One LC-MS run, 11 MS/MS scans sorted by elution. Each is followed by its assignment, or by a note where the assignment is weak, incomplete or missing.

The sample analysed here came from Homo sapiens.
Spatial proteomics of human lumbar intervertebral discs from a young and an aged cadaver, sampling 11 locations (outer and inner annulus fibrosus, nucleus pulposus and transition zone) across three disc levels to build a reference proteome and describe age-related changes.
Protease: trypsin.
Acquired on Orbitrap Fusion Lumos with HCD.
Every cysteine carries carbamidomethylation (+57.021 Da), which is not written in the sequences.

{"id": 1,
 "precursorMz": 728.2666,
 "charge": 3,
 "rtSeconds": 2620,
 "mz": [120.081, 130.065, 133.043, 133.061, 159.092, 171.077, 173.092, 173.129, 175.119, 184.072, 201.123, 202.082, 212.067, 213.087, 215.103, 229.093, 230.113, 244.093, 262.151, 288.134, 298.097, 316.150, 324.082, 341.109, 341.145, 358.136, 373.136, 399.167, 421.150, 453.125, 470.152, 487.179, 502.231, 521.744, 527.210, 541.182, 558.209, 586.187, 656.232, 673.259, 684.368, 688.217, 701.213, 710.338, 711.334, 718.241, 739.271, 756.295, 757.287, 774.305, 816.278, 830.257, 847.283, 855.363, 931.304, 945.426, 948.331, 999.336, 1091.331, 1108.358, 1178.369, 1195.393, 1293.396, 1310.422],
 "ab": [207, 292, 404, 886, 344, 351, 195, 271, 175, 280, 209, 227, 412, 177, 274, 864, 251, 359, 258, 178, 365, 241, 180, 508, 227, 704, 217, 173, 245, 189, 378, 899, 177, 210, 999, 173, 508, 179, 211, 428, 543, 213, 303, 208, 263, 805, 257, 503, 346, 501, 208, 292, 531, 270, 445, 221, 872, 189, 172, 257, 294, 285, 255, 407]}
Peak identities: y1 +N at 133.061, y3 +CQ at 421.150, y4 +H at 558.209, y5 +C at 718.241, y6 +E at 847.283, y7 +T at 948.331, y8 +C at 1108.358, y9 +S at 1195.393, y10 +D at 1310.422, b2 +NN at 229.093, b3 +E at 358.136, b4 +E at 487.179, b5 +W at 673.259, b6 +T at 774.305, y2-NH3 at 244.093, y4-NH3 at 541.182, y5-NH3 at 701.213, y6-NH3 at 830.257, y7-NH3 at 931.304, y8-NH3 at 1091.331, y9-NH3 at 1178.369, y10-NH3 at 1293.396, b2-NH3 at 212.067, b3-NH3 at 341.109, b4-NH3 at 470.152, b5-NH3 at 656.232, b6-H2O at 756.295, b7-H2O at 855.363, TV-CO internal at 173.129, TV internal at 201.123, VD internal at 215.103, WT internal at 288.134, CH internal at 298.097, TVD internal at 316.150, NEE internal at 373.136, WTVD internal at 502.231, CHCQ internal at 586.187, imm C(cam) at 133.043, imm W at 159.092
Plausible peptides:
1. NNEEWTVDSCTECHCQN - 0.99
Source protein: Thrombospondin-1 (THBS1, P07996)

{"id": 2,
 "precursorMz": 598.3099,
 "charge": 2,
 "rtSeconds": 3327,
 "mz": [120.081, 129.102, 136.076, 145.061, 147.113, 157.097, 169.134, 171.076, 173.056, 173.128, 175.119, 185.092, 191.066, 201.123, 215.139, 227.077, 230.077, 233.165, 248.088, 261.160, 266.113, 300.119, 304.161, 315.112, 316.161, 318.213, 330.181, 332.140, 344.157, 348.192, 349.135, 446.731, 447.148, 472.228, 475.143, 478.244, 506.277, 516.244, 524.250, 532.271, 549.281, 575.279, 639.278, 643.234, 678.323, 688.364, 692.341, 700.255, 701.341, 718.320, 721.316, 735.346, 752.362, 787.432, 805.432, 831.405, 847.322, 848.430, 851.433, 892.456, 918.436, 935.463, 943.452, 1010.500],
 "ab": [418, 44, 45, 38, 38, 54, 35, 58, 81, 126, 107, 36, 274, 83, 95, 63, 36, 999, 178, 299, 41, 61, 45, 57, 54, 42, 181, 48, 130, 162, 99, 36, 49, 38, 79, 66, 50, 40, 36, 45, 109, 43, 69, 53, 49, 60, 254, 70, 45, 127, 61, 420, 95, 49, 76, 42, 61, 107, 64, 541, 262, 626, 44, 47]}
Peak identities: y1 +K at 147.113, y2 +K[+43.0058] at 318.213, y3 +C at 478.244, y4 +A at 549.281, y5 +E at 678.323, y6 +G at 735.346, y7 +L at 848.430, y8 +S at 935.463, b2 +FI at 261.160, b3 +S at 348.192, y1-H2O at 129.102, y6-NH3 at 718.320, y7-NH3 at 831.405, y8-NH3 at 918.436, b3-H2O at 330.181, a2 at 233.165, IS-CO internal at 173.128, IS internal at 201.123, CK[+43.0058] internal at 332.140, imm F at 120.081
Plausible peptides:
1. FISLGEACK[+43.0058]K - 0.90
Source protein: Complement C3 (C3, P01024)

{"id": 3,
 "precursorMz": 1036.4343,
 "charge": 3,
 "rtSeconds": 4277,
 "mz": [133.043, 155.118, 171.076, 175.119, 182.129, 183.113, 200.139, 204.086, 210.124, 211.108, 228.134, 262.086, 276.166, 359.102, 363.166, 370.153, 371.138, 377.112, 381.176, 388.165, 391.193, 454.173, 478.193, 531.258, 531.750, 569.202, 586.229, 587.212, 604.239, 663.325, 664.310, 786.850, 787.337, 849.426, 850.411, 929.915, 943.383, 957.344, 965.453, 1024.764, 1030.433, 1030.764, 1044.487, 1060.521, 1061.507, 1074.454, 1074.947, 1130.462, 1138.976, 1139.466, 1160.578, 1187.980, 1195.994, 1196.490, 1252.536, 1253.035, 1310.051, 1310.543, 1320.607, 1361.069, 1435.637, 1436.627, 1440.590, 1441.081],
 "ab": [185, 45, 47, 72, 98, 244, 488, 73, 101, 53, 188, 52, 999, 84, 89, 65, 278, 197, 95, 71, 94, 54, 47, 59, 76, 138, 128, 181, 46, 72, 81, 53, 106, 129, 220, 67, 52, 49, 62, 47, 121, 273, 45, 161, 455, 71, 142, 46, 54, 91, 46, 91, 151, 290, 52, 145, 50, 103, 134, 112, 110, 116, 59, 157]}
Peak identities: y1 +R at 175.119, y2 +T at 276.166, y3 +N[+0.9840] at 391.193, y5 +CI at 664.310, y7 +SV at 850.411, y9 +PN at 1061.507, y9++ at 531.258, y10 +V at 1160.578, y11 +C at 1320.607, y12 +N[+0.9840] at 1435.637, y13++ +H at 786.850, y16++ +TGQ at 929.915, y18++ +CE at 1074.454, y19++ +E at 1138.976, y20++ +N at 1195.994, y21++ +I at 1252.536, y22++ +D at 1310.051, y24++ +CT at 1440.590, b2 +QV at 228.134, b3 +C at 388.165, b5 +TD at 604.239, y9-NH3 at 1044.487, y19-NH3++ at 1130.462, b2-H2O at 210.124, b2-NH3 at 211.108, b3-H2O at 370.153, b3-NH3 at 371.138, b5-H2O at 586.229, b5-NH3 at 587.212, b8-NH3 at 943.383, a2 at 200.139, precursor-H2O+++ at 1030.433, precursor-NH3+++ at 1030.764, CT internal at 262.086, CTD-H2O internal at 359.102, CTD internal at 377.112, imm C(cam) at 133.043, y18++ 13C at 1074.947, y20++ 13C at 1196.490, y21++ 13C at 1253.035, y22++ 13C at 1310.543, y24++ 13C at 1441.081
Plausible peptides:
1. QVCTDINECETGQHN[+0.9840]CVPNSVCIN[+0.9840]TR - 0.98
Source protein: Cartilage oligomeric matrix protein (COMP, P49747)

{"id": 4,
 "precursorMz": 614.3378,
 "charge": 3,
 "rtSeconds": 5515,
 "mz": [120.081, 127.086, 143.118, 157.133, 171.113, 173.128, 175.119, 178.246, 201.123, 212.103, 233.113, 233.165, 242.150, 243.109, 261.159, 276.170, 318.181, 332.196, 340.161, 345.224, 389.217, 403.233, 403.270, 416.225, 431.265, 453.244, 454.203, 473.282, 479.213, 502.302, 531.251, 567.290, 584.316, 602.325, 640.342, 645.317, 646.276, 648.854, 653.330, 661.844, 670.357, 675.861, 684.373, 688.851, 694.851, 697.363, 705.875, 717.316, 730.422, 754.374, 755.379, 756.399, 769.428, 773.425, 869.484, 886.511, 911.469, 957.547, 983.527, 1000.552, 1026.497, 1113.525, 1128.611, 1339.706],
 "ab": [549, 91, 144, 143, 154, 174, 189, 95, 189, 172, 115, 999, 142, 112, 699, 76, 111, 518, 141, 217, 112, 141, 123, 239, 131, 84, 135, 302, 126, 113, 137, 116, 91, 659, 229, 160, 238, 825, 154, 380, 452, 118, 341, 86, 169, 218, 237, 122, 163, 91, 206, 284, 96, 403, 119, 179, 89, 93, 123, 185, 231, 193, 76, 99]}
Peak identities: none
Plausible peptides: unassigned

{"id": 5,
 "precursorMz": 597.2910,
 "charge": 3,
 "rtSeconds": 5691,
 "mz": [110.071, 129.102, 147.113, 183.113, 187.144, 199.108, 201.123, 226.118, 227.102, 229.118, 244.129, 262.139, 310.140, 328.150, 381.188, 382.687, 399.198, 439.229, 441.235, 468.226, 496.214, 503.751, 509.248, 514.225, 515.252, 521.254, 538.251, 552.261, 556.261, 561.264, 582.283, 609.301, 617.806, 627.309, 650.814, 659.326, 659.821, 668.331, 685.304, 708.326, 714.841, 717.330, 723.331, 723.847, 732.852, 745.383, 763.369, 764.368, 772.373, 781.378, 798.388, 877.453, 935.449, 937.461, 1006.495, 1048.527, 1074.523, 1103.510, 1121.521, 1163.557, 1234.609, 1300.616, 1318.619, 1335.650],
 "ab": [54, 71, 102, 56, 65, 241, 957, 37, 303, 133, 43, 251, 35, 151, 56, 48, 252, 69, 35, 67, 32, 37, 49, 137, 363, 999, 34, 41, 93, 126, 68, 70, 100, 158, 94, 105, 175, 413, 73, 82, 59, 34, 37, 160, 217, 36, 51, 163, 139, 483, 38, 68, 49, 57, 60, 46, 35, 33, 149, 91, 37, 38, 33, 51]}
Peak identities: y1 +K at 147.113, y2 +N[+0.9840] at 262.139, y3 +H at 399.198, y4 +D at 514.225, y5 +L at 627.309, y6 +H at 764.368, y6++ at 382.687, y7 +L at 877.453, y7++ at 439.229, y8 +E at 1006.495, y8++ at 503.751, y9 +N[+0.9840] at 1121.521, y9++ at 561.264, y10 +L at 1234.609, y10++ at 617.806, y11 +T at 1335.650, y11++ at 668.331, y12++ +E at 732.852, y13++ +P at 781.378, y13+++ at 521.254, b2 +DL at 229.118, b5 +PET at 556.261, b10 at 1163.557, b10++ at 582.283, y1-H2O at 129.102, y2-H2O at 244.129, y3-H2O at 381.188, y4-H2O at 496.214, y5-H2O at 609.301, y9-H2O at 1103.510, y9-H2O++ at 552.261, y11-NH3 at 1318.619, y11-H2O++ at 659.326, y11-NH3++ at 659.821, y12-H2O++ at 723.847, y13-H2O++ at 772.373, b5-H2O at 538.251, a2 at 201.123, PE-CO internal at 199.108, PE internal at 227.102, PET-H2O internal at 310.140, PET internal at 328.150, LPET internal at 441.235, PETLN[+0.9840]E internal at 685.304, imm H at 110.071
Plausible peptides:
1. DLPETLN[+0.9840]ELHLDHN[+0.9840]K - 0.99
Source protein: Biglycan (BGN, P21810)

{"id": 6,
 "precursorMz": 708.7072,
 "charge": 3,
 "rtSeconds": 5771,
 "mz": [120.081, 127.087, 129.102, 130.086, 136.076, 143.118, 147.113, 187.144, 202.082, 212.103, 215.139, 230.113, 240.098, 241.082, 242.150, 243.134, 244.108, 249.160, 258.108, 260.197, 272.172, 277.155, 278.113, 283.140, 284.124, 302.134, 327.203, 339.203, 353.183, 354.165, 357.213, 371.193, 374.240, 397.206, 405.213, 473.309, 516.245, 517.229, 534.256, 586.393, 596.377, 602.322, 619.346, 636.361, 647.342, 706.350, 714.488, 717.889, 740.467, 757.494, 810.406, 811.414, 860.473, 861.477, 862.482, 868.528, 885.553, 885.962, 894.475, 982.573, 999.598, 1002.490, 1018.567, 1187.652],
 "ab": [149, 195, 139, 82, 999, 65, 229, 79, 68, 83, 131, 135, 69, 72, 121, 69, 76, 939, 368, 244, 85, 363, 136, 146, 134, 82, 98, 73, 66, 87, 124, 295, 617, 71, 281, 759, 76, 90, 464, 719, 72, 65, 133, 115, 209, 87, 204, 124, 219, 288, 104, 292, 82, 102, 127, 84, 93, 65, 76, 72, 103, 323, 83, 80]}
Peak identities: y1 +K at 147.113, y2 +L at 260.197, y3 +N at 374.240, y4 +V at 473.309, y5 +I at 586.393, y6 +K[+43.0058] at 757.494, y7 +Q at 885.553, y8 +N at 999.598, b2 +YL at 277.155, b3 +Q at 405.213, b4 +E at 534.256, b5 +I at 647.342, b6 +Y at 810.406, y1-H2O at 129.102, y1-NH3 at 130.086, y3-NH3 at 357.213, y6-NH3 at 740.467, y7-NH3 at 868.528, y8-NH3 at 982.573, b4-H2O at 516.245, b4-NH3 at 517.229, a2 at 249.160, a5 at 619.346, NS internal at 202.082, EI-CO internal at 215.139, QE-CO internal at 230.113, QE-H2O internal at 240.098, LQ internal at 242.150, EI internal at 243.134, QE internal at 258.108, YN internal at 278.113, IVN internal at 327.203, LQE-H2O internal at 353.183, LQE internal at 371.193, imm Y at 136.076
Plausible peptides:
1. YLQEIYNSNNQK[+43.0058]IVNLK - 0.90
Source protein: Fibrinogen gamma chain (FGG, P02679)

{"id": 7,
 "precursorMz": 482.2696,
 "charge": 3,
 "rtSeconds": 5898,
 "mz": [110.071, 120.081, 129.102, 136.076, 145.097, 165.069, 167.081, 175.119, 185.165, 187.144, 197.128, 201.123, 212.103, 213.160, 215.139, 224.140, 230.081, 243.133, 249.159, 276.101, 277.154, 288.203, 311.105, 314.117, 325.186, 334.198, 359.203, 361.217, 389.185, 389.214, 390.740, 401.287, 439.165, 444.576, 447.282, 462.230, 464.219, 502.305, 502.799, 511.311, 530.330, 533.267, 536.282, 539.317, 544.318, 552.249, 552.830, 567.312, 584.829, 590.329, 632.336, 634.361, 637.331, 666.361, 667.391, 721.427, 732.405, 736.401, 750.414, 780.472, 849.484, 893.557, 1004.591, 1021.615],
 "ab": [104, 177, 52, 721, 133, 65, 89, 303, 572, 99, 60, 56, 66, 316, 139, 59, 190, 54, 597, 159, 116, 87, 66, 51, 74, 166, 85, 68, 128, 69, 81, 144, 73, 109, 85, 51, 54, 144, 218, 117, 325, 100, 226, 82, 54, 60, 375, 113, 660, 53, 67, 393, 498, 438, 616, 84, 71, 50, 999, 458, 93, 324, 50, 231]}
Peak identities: y1 +R at 175.119, y2 +I at 288.203, y3 +I at 401.287, y4 +E at 530.330, y5 +H at 667.391, y5++ at 334.198, y6 +L at 780.472, y6++ at 390.740, y7 +L at 893.557, y7++ at 447.282, y8 +Q at 1021.615, y8++ at 511.311, y9++ +M[+15.9949] at 584.829, y10++ +Y at 666.361, y10+++ at 444.576, b2 +LY at 277.154, b4 +M[+15.9949]Q at 552.249, y8-NH3 at 1004.591, y8-H2O++ at 502.305, y8-NH3++ at 502.799, y9-CH4SO++ at 552.830, y10-CH4SO++ at 634.361, a2 at 249.159, EI-CO internal at 215.139, EI internal at 243.133, M[+15.9949]Q internal at 276.101, YM[+15.9949] internal at 311.105, M[+15.9949]QL internal at 389.185, YM[+15.9949]Q internal at 439.165, imm H at 110.071, imm Y at 136.076
Plausible peptides:
1. LYM[+15.9949]QLLHEIIR - 0.99

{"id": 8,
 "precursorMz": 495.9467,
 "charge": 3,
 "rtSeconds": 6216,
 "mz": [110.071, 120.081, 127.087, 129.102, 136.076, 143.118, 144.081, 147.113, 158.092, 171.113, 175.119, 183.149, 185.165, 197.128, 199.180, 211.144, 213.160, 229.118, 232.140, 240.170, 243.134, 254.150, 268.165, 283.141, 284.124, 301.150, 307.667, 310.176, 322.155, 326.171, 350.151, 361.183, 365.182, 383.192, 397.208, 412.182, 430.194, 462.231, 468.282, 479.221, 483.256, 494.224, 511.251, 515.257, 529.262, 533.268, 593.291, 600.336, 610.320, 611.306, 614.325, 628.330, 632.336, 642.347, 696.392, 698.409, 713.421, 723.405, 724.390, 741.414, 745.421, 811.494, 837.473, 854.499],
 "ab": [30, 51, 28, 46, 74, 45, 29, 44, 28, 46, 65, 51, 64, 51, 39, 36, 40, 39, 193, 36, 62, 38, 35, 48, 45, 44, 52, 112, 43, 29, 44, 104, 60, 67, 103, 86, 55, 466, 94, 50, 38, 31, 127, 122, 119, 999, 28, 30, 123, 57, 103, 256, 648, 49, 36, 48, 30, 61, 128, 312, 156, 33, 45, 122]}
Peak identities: y1 +R at 175.119, y2 +G at 232.140, y3 +E at 361.183, y4 +T at 462.231, y5 +A at 533.268, y6 +V at 632.336, y7 +L at 745.421, b2 +[+43.0058]-EK at 301.150, b3 +E at 430.194, b4 +V at 529.262, b5 +V at 628.330, b6 +L at 741.414, b7 +L at 854.499, y1-NH3 at 158.092, y5-H2O at 515.257, y6-H2O at 614.325, y6-H2O++ at 307.667, b2-H2O at 283.141, b2-NH3 at 284.124, b3-H2O at 412.182, b4-H2O at 511.251, b5-H2O at 610.320, b5-NH3 at 611.306, b6-H2O at 723.405, b6-NH3 at 724.390, b7-NH3 at 837.473, b8-H2O++ at 468.282, a5 at 600.336, a6 at 713.421, VA-CO internal at 143.118, VA internal at 171.113, VL-CO internal at 185.165, VL internal at 213.160, EV internal at 229.118
Plausible peptides:
1. [+43.0058]-EKEVVLLVATEGR - 0.55
2. EK[+43.0058]EVVLLVATEGR - 0.35
Source protein: Aggrecan core protein (ACAN, P16112)

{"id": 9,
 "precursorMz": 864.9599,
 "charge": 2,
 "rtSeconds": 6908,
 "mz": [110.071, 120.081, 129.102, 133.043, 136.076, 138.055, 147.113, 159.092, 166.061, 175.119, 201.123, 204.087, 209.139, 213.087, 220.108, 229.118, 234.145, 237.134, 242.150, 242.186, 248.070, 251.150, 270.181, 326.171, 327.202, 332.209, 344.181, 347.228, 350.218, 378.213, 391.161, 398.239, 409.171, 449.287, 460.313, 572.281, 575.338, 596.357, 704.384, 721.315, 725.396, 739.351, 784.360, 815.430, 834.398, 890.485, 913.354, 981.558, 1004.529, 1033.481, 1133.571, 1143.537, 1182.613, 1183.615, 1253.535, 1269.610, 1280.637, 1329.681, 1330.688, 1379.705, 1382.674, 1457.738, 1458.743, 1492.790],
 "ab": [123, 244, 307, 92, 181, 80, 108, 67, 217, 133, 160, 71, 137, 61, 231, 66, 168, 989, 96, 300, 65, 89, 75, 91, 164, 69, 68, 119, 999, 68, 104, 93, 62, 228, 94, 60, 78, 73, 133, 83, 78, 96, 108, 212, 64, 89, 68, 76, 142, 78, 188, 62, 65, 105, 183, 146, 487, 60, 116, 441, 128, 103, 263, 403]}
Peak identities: y1 +K at 147.113, y2 +S at 234.145, y3 +L at 347.228, y4 +I at 460.313, y5 +D at 575.338, y6 +E at 704.384, y8 +SV at 890.485, y9 +N at 1004.529, y10 +E at 1133.571, y11 +F at 1280.637, y12 +V at 1379.705, y13 +L at 1492.790, y14++ +H at 815.430, b2 +VH at 237.134, b3 +L at 350.218, b4 +V at 449.287, b5 +F at 596.357, b6 +E at 725.396, b11 at 1269.610, y1-H2O at 129.102, b3-H2O at 332.209, a2 at 209.139, LS internal at 201.123, VE internal at 229.118, HL internal at 251.150, FEN internal at 391.161, imm H at 110.071, imm F at 120.081
Plausible peptides:
1. VHLVFENSVEDILSK - 0.99
Source protein: Thrombospondin-2 (THBS2, P35442)

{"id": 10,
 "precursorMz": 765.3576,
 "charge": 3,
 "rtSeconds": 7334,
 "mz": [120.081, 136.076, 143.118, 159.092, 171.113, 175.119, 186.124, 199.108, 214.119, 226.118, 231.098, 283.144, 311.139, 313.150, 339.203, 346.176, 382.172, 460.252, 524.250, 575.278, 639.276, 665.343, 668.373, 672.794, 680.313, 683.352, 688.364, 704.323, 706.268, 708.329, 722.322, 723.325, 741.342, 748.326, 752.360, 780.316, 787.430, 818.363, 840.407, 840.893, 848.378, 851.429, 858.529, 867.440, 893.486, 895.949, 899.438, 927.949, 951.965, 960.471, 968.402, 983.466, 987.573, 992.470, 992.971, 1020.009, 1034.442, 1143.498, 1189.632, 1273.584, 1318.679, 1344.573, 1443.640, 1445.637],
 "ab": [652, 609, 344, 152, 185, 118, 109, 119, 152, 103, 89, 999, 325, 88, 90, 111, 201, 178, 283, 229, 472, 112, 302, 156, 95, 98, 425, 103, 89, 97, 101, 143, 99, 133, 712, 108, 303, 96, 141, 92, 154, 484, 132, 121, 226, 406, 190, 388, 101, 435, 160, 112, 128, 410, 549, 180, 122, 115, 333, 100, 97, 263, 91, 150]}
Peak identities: y1 +R at 175.119, y4 +TTM[+15.9949] at 524.250, y5 +D at 639.276, y6 +L at 752.360, y7 +V at 851.429, y12++ at 680.313, y16++ at 899.438, y17++ +G at 927.949, y18++ +E at 992.470, b2 +FY at 311.139, b10 at 1143.498, b12 +SN at 1344.573, b13 +V at 1443.640, y4-CH4SO at 460.252, y5-CH4SO at 575.278, y6-CH4SO at 688.364, y7-CH4SO at 787.430, y16-CH4SO++ at 867.440, y17-CH4SO++ at 895.949, y18-CH4SO++ at 960.471, y18-H2O++ at 983.466, a2 at 283.144, VA-CO internal at 143.118, VA internal at 171.113, NV-CO internal at 186.124, NV internal at 214.119, imm F at 120.081, imm Y at 136.076, y18++ 13C at 992.971
Plausible peptides:
1. FYEGPELVADSNVVLDTTM[+15.9949]R with a sodium ion in place of a proton (+21.982 Da); the site is not settled - 0.90
Source protein: Cartilage oligomeric matrix protein (COMP, P49747)

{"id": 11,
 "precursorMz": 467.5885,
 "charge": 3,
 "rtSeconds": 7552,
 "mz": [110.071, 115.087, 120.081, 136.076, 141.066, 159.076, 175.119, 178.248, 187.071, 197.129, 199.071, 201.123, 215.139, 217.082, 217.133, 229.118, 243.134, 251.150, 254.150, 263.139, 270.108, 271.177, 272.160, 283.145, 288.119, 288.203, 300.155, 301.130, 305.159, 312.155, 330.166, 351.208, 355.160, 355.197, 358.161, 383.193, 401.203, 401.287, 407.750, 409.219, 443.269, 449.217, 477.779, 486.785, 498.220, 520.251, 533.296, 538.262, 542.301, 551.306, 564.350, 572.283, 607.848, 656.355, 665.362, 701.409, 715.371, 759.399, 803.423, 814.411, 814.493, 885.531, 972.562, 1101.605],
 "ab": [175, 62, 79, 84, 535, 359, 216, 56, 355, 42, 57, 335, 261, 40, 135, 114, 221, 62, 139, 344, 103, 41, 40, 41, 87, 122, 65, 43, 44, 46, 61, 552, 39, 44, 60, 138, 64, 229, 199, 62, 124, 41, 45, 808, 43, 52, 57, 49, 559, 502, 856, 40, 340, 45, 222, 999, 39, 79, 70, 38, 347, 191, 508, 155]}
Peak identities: y1 +R at 175.119, y2 +L at 288.203, y3 +I at 401.287, y4 +Y at 564.350, y5 +H at 701.409, y5++ at 351.208, y6 +L at 814.493, y6++ at 407.750, y7 +A at 885.531, y7++ at 443.269, y8 +S at 972.562, y8++ at 486.785, y9 +E at 1101.605, y9++ at 551.306, y10++ +L at 607.848, y11++ +D at 665.362, b2 +AD at 187.071, b3 +L at 300.155, y2-NH3 at 271.177, y8-H2O++ at 477.779, y9-H2O++ at 542.301, y11-H2O++ at 656.355, b5-H2O at 498.220, a2 at 159.076, a3 at 272.160, ES-H2O internal at 199.071, DL-CO internal at 201.123, LE-CO internal at 215.139, ES internal at 217.082, DL internal at 229.118, LE internal at 243.134, LH internal at 251.150, ESA-H2O internal at 270.108, ESA internal at 288.119, HY internal at 301.130, LES-H2O internal at 312.155, LES internal at 330.166, DLE internal at 358.161, LESA internal at 401.203, SALH internal at 409.219, imm H at 110.071, imm Y at 136.076
Plausible peptides:
1. ADLESALHYILR - 0.99
Source protein: Sulfhydryl oxidase 1 (QSOX1, O00391)